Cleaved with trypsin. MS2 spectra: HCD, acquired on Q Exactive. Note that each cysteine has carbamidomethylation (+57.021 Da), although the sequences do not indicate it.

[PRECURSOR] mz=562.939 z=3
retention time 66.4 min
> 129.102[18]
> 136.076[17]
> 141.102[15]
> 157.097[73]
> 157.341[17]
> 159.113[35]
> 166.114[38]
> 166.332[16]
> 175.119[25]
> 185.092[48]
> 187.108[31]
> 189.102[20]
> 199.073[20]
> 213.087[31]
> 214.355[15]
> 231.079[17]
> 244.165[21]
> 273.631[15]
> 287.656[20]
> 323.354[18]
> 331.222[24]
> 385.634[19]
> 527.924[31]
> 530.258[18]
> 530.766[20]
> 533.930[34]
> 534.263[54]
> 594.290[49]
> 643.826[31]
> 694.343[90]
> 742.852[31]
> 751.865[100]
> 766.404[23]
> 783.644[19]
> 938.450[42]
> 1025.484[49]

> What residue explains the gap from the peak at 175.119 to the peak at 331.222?
A residue mass of 156.101, that of arginine (R), matches the observed gap of 156.103.

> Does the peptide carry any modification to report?
No reportable modification.

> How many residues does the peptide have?
The peptide has 14 residues.

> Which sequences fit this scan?
SPDTVQEIQDQDRR
Chance of being right: 0.99

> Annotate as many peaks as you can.
y1+ = 175.119; y2+ = 331.222; y2++ = 166.114; y4++ = 287.656; y8++ = 530.258; y9++ = 594.290; y10++ = 643.826; y11++ = 694.343; y12++ = 751.865; y13+++ = 533.930; b2+ = 185.092; y12-H2O++ = 742.852; a2+ = 157.097; int. PD = 213.087; y13+++ M+1 = 534.263